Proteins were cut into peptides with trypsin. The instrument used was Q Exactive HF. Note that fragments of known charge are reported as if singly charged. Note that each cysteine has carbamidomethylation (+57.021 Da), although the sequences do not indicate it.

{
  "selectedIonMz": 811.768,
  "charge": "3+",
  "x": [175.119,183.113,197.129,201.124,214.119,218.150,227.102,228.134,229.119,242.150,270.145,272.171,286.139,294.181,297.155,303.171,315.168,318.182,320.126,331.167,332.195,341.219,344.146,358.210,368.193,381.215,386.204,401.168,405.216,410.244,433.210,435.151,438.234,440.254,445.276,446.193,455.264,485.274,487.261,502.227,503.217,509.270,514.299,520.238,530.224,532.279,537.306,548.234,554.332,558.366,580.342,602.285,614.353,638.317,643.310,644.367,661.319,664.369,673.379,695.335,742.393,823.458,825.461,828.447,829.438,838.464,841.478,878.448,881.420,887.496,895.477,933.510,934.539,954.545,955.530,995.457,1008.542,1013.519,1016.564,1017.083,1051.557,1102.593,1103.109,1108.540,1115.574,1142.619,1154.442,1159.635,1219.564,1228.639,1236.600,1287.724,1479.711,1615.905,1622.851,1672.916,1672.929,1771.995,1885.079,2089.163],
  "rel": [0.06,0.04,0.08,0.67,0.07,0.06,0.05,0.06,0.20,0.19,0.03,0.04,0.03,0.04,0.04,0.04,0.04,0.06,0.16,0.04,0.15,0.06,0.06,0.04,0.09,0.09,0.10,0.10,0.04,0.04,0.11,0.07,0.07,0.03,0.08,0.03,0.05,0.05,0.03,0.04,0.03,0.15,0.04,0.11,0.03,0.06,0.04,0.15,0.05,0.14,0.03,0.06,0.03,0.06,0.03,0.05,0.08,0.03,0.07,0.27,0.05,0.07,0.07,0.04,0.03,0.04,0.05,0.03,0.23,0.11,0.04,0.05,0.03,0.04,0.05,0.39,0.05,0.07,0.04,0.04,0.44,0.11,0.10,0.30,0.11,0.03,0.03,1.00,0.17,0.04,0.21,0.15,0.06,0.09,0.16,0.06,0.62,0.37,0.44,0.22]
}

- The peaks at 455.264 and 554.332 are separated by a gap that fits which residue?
  A residue mass of 99.068, that of valine (V), matches the observed gap of 99.068.

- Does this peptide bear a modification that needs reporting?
  Nope.

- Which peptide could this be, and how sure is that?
  AAVVNVSSLLGSVQLNWGEGASFK - 90%

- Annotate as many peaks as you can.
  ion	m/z
b3+	242.150
y2+	294.181
SVQ-H2O internal	297.155
SVQ internal	315.168
b4+	341.219
y3+	381.215
b5-NH3+	438.234
b5+	455.264
y5+	509.270
b6-NH3+	537.306
b6+	554.332
y6+	638.317
y7+	695.335
b9-H2O+	823.458
b9+	841.478
y8+	881.420
b10+	954.545
y9+	995.457
y10+	1108.540
y11-NH3+	1219.564
y11+	1236.600
y14+	1479.711

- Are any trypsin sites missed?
  It has none.

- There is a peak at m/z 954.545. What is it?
  m/z 954.545, ion b10+, the first 10 residues (AAVVNVSSLL), charge 1+.

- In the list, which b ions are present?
  b3, b4, b5, b6, b9 and b10.